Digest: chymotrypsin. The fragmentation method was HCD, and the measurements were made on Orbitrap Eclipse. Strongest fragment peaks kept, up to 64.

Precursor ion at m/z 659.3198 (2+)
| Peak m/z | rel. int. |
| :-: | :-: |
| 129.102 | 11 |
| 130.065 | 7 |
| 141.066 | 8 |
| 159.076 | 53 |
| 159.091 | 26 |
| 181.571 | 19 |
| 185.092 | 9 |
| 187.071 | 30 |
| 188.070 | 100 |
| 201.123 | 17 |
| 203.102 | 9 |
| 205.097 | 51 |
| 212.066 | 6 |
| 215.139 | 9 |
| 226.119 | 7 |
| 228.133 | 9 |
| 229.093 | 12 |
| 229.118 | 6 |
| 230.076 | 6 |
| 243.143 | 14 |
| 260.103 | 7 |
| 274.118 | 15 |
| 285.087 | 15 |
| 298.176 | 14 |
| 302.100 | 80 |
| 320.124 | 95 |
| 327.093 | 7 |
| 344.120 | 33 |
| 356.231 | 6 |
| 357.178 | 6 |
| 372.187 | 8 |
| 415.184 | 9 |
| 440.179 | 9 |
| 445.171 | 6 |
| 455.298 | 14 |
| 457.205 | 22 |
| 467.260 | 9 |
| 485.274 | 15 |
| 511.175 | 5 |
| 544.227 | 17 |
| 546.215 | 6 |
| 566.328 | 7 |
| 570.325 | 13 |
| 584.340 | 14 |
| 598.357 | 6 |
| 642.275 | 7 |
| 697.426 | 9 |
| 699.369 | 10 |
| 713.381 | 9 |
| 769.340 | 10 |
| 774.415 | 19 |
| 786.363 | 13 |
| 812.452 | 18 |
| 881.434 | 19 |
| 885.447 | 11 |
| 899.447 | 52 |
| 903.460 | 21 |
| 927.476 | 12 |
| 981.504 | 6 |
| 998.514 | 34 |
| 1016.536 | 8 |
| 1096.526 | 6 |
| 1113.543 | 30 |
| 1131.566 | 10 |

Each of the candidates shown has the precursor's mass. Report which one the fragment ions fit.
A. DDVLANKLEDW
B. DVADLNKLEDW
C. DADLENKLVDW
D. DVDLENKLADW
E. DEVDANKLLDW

Choice C (DADLENKLVDW).

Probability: 99%
Ion assignments: {"159.076": "a2", "159.091": "Imm-W", "187.071": "b2", "201.123": "internal DL-CO", "205.097": "y1", "229.118": "internal DL", "302.100": "b3", "320.124": "y2", "356.231": "internal NKL", "357.178": "internal LEN", "372.187": "internal ENK", "415.184": "b4", "455.298": "internal NKLV", "485.274": "internal LENK", "544.227": "b5", "769.340": "b7-NH3", "774.415": "y6", "786.363": "b7", "881.434": "b8-H2O", "885.447": "y7-H2O", "899.447": "b8", "903.460": "y7", "998.514": "b9", "1016.536": "y8", "1096.526": "b10-NH3", "1113.543": "b10", "1131.566": "y9"}